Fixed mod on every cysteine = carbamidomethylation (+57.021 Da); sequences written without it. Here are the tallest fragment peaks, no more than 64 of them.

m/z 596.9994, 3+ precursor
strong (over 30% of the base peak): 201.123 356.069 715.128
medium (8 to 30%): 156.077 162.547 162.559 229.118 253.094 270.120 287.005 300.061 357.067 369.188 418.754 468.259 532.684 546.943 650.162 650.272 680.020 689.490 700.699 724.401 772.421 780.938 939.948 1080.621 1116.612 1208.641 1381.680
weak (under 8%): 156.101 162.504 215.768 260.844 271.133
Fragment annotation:
| m/z | ion |
|---|---|
| 156.077 | y1 |
| 270.120 | y2 |
| 369.188 | y3 |
| 468.259 | y4 |
| 724.401 | y12++ |
| 780.938 | y13++ |
| 229.118 | b2 |
| 1208.641 | b10 |
| 253.094 | y2-NH3 |
| 772.421 | y13-NH3++ |
| 201.123 | a2 |
Putative peptide: DILLRPELEEIVVNH, probability 99%
Mods: none
Error: -1.0 ppm
Bonds covered: 7 of 14
Measured neutral mass: 1787.976 Da
Residues whose order the peaks leave open: D1-I2, L4-E10

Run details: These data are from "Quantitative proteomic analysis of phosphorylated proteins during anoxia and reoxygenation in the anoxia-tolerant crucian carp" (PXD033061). This sample is of Carassius carassius origin. Recorded for this sample: material: brain; extract: phosphopeptides (TiO2 enrichment). Peptides were produced with trypsin as the protease. Run on Q Exactive.